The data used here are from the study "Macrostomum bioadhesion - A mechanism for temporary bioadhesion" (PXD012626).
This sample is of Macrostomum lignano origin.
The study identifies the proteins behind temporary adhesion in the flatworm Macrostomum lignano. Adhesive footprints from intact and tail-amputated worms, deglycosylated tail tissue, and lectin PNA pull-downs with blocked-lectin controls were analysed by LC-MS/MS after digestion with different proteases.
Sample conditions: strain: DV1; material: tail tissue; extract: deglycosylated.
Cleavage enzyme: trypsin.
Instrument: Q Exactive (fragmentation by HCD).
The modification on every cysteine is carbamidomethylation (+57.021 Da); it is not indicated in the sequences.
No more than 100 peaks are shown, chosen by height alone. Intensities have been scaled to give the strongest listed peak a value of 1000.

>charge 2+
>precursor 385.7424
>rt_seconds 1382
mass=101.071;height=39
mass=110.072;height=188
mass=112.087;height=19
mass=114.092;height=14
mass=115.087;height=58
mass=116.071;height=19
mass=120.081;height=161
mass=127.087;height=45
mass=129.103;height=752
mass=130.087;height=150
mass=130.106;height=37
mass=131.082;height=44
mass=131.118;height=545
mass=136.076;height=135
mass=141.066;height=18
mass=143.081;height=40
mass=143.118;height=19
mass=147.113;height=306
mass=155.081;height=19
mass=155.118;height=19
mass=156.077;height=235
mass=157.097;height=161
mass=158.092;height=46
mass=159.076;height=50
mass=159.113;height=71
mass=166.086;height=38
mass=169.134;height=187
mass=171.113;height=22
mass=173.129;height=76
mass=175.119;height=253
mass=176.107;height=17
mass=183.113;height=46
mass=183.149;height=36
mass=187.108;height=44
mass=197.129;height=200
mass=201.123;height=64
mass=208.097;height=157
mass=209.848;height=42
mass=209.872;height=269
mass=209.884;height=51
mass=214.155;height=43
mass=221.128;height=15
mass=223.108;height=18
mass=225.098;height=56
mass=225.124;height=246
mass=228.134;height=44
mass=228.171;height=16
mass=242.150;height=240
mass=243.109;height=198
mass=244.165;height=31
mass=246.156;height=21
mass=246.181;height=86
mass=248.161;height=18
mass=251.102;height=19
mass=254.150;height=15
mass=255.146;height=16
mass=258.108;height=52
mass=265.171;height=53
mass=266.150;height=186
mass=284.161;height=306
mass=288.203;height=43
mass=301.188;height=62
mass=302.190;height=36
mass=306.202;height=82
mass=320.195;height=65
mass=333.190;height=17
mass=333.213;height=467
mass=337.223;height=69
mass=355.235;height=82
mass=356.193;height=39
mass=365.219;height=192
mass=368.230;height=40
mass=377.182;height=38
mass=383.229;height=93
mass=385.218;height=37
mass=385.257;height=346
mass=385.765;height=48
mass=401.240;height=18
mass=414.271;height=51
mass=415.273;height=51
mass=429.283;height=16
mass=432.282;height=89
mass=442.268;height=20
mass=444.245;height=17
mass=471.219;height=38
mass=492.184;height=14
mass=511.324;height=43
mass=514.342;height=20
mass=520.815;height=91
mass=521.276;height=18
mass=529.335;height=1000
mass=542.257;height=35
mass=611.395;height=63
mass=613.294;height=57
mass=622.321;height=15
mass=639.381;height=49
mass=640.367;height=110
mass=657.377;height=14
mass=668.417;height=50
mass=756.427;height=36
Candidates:
* IQPVSVK	high
* LQPVSVK	very low
Mass alone cannot separate the I and L versions.
Modifications: none
Elemental formula: C35H63N9O10
Monoisotopic mass: 769.4698 Da
Precursor mass error: +0.6 ppm
Stretches of unproven order: I1-Q2
Peak identities, taking the likeliest candidate: [(529.335, "y5"), (129.103, "y1-H2O"), (333.213, "y3"), (147.113, "y1"), (284.161, "int. PVS"), (225.124, "b2-NH3"), (242.150, "b2"), (266.150, "int. PVS-H2O"), (130.087, "y1-NH3"), (640.367, "y6-NH3"), (383.229, "int. PVSV"), (432.282, "y4"), (246.181, "y2"), (320.195, "y6-H2O 2+"), (265.171, "y5 2+"), (414.271, "y4-H2O"), (639.381, "y6-H2O"), (214.155, "a2"), (511.324, "y5-H2O"), (101.071, "imm Q"), (130.106, "y1-H2O M+1"), (228.171, "y2-H2O")]